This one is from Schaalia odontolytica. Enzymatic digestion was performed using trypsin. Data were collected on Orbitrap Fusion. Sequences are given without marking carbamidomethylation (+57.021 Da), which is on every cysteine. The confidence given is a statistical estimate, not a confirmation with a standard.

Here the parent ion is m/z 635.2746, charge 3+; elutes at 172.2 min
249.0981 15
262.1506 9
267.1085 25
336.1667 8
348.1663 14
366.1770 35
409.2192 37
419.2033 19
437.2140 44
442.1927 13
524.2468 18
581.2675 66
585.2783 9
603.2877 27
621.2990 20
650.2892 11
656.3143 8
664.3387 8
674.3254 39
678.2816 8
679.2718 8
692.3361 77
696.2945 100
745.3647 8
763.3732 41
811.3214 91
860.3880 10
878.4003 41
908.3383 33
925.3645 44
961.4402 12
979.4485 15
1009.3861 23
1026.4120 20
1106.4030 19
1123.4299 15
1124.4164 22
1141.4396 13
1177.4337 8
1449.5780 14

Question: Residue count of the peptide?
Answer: 18 residues long.

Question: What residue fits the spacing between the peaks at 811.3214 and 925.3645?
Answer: The interval measures 114.0431 and matches asparagine (N), residue mass 114.0429.

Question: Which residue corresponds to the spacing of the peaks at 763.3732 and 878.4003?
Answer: The observed gap, 115.0271, agrees with the residue mass of aspartate (D), 115.0269.

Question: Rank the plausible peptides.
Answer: EHVAPSAADTNDN[Deamidated]GDFSR (prob. 0.99)

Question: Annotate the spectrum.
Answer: b2-H2O (249.10) | y2 (262.15) | b2 (267.11) | b3-H2O (348.17) | b3 (366.18) | y3 (409.22) | b4-H2O (419.20) | b4 (437.21) | PSAAD internal (442.19) | y4 (524.25) | y5 (581.27) | b6-H2O (603.29) | b6 (621.30) | a7 (664.34) | b7-H2O (674.33) | y6-H2O (678.28) | y6-NH3 (679.27) | b7 (692.34) | y6 (696.29) | b8-H2O (745.36) | b8 (763.37) | y7 (811.32) | b9-H2O (860.39) | b9 (878.40) | y8-NH3 (908.34) | y8 (925.36) | b10-H2O (961.44) | b10 (979.45) | y9-NH3 (1009.39) | y9 (1026.41) | y10-H2O (1123.43) | y10-NH3 (1124.42) | y10 (1141.44) | y14-H2O (1449.58)

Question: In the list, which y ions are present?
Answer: y2, y3, y4, y5, y6, y7, y8, y9 and y10.

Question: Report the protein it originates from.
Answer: Extracellular solute-binding protein (FOC40_02760, A0A857A5Y4), residues 260 to 277 (shared; other genes: 3).

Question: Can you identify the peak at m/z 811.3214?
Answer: m/z 811.3214 is due to y7, that is, the last 7 residues (DNGDFSR), charge 1+.

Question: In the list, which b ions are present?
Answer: b2, b3, b4, b6, b7, b8, b9 and b10.